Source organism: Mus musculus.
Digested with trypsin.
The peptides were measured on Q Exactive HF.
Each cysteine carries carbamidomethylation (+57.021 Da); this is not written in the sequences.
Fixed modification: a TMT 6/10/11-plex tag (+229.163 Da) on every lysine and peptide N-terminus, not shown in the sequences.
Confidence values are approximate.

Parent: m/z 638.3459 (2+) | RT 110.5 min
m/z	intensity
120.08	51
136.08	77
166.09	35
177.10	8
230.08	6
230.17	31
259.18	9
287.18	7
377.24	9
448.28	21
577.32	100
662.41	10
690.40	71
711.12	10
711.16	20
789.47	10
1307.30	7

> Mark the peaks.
{"577.32": "b3", "136.08": "imm(Y)", "690.40": "b4", "120.08": "imm(F)", "166.09": "y1", "230.17": "cleaved tag", "448.28": "b2", "789.47": "b5", "662.41": "a4", "377.24": "b1"}

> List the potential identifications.
FAELVYTGF - very high

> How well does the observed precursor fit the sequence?
The calculated m/z equals 638.3448; accordingly, the error equals +1.8 ppm.

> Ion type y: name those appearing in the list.
y1.